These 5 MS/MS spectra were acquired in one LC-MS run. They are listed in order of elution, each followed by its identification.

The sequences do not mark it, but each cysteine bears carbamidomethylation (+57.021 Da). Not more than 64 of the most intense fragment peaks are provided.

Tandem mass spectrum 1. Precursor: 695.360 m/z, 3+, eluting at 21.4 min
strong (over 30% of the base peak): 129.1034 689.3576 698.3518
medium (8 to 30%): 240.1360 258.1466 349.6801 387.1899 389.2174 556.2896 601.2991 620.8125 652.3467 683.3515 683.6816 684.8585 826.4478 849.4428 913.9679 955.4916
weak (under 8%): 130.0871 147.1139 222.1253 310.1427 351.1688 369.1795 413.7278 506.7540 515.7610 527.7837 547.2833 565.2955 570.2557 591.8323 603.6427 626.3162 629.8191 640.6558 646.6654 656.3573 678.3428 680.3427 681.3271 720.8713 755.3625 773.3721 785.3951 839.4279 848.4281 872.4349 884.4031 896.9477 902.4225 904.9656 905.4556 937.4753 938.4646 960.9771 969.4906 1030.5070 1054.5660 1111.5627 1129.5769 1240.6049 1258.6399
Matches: {"EKEKEEEKVEKPPDNQK": 0.99}
Identified fragments:
m/z 147.1139: y1
m/z 389.2174: y3
m/z 601.2991: y5
m/z 698.3518: y6
m/z 349.6801: y6^2+
m/z 826.4478: y7
m/z 413.7278: y7^2+
m/z 955.4916: y8
m/z 1054.5660: y9
m/z 527.7837: y9^2+
m/z 591.8323: y10^2+
m/z 656.3573: y11^2+
m/z 720.8713: y12^2+
m/z 785.3951: y13^2+
m/z 849.4428: y14^2+
m/z 913.9679: y15^2+
m/z 652.3467: y16^3+
m/z 258.1466: b2
m/z 387.1899: b3
m/z 773.3721: b6
m/z 902.4225: b7
m/z 1030.5070: b8
m/z 515.7610: b8^2+
m/z 1129.5769: b9
m/z 565.2955: b9^2+
m/z 629.8191: b10^2+
m/z 848.4281: b14^2+
m/z 905.4556: b15^2+
m/z 969.4906: b16^2+
m/z 129.1034: y1-H2O
m/z 130.0871: y1-NH3
m/z 680.3427: y6-H2O
m/z 681.3271: y6-NH3
m/z 937.4753: y8-H2O
m/z 938.4646: y8-NH3
m/z 904.9656: y15-H2O^2+
m/z 240.1360: b2-H2O
m/z 369.1795: b3-H2O
m/z 626.3162: b5-H2O
m/z 755.3625: b6-H2O
m/z 884.4031: b7-H2O
m/z 506.7540: b8-H2O^2+
m/z 1111.5627: b9-H2O
m/z 556.2896: b9-H2O^2+
m/z 1240.6049: b10-H2O
m/z 620.8125: b10-H2O^2+
m/z 684.8585: b11-H2O^2+
m/z 839.4279: b14-H2O^2+
m/z 896.9477: b15-NH3^2+
m/z 960.9771: b16-NH3^2+
m/z 689.3576: prec-H2O^3+
m/z 310.1427: internal PPD

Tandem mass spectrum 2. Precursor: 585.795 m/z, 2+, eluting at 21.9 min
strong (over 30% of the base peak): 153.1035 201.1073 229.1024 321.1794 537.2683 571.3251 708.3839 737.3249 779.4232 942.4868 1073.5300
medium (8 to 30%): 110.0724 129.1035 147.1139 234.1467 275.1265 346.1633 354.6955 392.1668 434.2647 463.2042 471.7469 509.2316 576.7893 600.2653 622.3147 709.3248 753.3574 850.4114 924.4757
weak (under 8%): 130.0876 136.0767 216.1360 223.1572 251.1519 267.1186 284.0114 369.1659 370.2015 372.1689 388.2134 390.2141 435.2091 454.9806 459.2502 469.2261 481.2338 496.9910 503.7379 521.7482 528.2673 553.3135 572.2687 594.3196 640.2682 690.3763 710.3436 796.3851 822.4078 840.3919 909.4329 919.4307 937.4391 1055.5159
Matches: {"PMYAHHISSK": 0.99}
Identified fragments:
m/z 147.1139: y1
m/z 234.1467: y2
m/z 321.1794: y3
m/z 434.2647: y4
m/z 571.3251: y5
m/z 708.3839: y6
m/z 354.6955: y6^2+
m/z 779.4232: y7
m/z 390.2141: y7^2+
m/z 942.4868: y8
m/z 471.7469: y8^2+
m/z 1073.5300: y9
m/z 537.2683: y9^2+
m/z 229.1024: b2
m/z 392.1668: b3
m/z 463.2042: b4
m/z 600.2653: b5
m/z 737.3249: b6
m/z 369.1659: b6^2+
m/z 850.4114: b7
m/z 937.4391: b8
m/z 469.2261: b8^2+
m/z 129.1035: y1-H2O
m/z 130.0876: y1-NH3
m/z 216.1360: y2-H2O
m/z 553.3135: y5-H2O
m/z 690.3763: y6-H2O
m/z 924.4757: y8-H2O
m/z 1055.5159: y9-H2O
m/z 528.2673: y9-H2O^2+
m/z 919.4307: b8-H2O
m/z 503.7379: b9-H2O^2+
m/z 201.1073: a2
m/z 435.2091: a4
m/z 572.2687: a5
m/z 709.3248: a6
m/z 576.7893: prec-H2O^2+
m/z 223.1572: internal HI-CO
m/z 251.1519: internal HI
m/z 275.1265: internal HH
m/z 346.1633: internal AHH
m/z 372.1689: internal YAH
m/z 388.2134: internal HHI
m/z 459.2502: internal AHHI
m/z 509.2316: internal YAHH
m/z 110.0724: Imm-H
m/z 136.0767: Imm-Y

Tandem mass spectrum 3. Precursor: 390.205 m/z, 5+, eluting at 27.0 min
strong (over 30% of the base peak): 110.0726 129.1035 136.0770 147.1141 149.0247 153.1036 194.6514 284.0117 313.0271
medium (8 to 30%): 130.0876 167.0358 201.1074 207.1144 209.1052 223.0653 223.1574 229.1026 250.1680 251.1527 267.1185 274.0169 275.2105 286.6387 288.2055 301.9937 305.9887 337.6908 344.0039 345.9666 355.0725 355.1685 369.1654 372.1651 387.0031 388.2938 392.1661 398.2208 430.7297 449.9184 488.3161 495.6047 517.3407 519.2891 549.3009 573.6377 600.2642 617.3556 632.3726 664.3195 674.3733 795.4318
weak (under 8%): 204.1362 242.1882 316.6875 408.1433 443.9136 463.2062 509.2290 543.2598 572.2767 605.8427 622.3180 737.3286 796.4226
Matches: {"PMYAHHISSKYDELKK": 0.99}
Identified fragments:
m/z 147.1141: y1
m/z 275.2105: y2
m/z 388.2938: y3
m/z 194.6514: y3^2+
m/z 517.3407: y4
m/z 632.3726: y5
m/z 316.6875: y5^2+
m/z 795.4318: y6
m/z 398.2208: y6^2+
m/z 549.3009: y9^2+
m/z 605.8427: y10^2+
m/z 674.3733: y11^2+
m/z 449.9184: y11^3+
m/z 495.6047: y12^3+
m/z 519.2891: y13^3+
m/z 573.6377: y14^3+
m/z 229.1026: b2
m/z 392.1661: b3
m/z 463.2062: b4
m/z 600.2642: b5
m/z 737.3286: b6
m/z 369.1654: b6^2+
m/z 129.1035: y1-H2O
m/z 130.0876: y1-NH3
m/z 250.1680: y4-H2O^2+
m/z 201.1074: a2
m/z 209.1052: internal AH
m/z 223.1574: internal HI-CO
m/z 242.1882: internal LK
m/z 251.1527: internal HI
m/z 408.1433: internal YDE
m/z 509.2290: internal YAHH
m/z 110.0726: Imm-H
m/z 136.0770: Imm-Y

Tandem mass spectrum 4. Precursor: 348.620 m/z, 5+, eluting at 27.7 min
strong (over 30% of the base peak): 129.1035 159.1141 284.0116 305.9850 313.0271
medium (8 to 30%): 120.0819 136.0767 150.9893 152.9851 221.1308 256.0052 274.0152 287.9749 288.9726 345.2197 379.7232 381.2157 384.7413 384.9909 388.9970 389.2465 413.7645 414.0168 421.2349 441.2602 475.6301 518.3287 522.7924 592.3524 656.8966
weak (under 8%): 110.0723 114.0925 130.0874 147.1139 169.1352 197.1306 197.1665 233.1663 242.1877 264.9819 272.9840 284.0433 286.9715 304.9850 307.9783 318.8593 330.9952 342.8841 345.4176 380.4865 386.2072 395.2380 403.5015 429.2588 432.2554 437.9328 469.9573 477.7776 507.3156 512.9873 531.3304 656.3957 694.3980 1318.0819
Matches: {"SVKIKTKLFYKQQK": 0.99}
Identified fragments:
m/z 147.1139: y1
m/z 531.3304: y4
m/z 694.3980: y5
m/z 421.2349: y6^2+
m/z 477.7776: y7^2+
m/z 318.8593: y7^3+
m/z 592.3524: y9^2+
m/z 395.2380: y9^3+
m/z 656.3957: y10^2+
m/z 437.9328: y10^3+
m/z 475.6301: y11^3+
m/z 518.3287: y12^3+
m/z 129.1035: y1-H2O
m/z 130.0874: y1-NH3
m/z 386.2072: y3-NH3
m/z 159.1141: a2
m/z 345.2197: prec-NH3^5+
m/z 120.0819: Imm-F
m/z 136.0767: Imm-Y
m/z 345.4176: prec-NH3^5+ M+1

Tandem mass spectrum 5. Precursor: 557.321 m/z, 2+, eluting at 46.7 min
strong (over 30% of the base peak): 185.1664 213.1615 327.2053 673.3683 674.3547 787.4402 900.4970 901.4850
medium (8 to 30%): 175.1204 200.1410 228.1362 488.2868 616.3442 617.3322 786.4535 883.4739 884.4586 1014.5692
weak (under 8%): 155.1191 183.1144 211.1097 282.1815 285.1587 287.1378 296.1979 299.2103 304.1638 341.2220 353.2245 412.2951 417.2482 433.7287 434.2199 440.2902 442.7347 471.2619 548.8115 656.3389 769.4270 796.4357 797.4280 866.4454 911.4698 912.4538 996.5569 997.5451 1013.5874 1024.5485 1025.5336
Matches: {"VLNLGQ(deam)ALER": 0.99}
Identified fragments:
m/z 175.1204: y1
m/z 304.1638: y2
m/z 417.2482: y3
m/z 488.2868: y4
m/z 617.3322: y5
m/z 674.3547: y6
m/z 787.4402: y7
m/z 901.4850: y8
m/z 1014.5692: y9
m/z 213.1615: b2
m/z 327.2053: b3
m/z 440.2902: b4
m/z 287.1378: y2-NH3
m/z 471.2619: y4-NH3
m/z 656.3389: y6-H2O
m/z 769.4270: y7-H2O
m/z 883.4739: y8-H2O
m/z 884.4586: y8-NH3
m/z 442.7347: y8-NH3^2+
m/z 996.5569: y9-H2O
m/z 997.5451: y9-NH3
m/z 185.1664: a2
m/z 299.2103: a3
m/z 412.2951: a4
m/z 548.8115: prec-NH3^2+
m/z 200.1410: internal LN-CO
m/z 228.1362: internal LN
m/z 285.1587: internal NLG
m/z 341.2220: internal LNL

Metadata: organism=Homo sapiens. Digestion of the proteins employed trypsin. The data were collected using HCD fragmentation.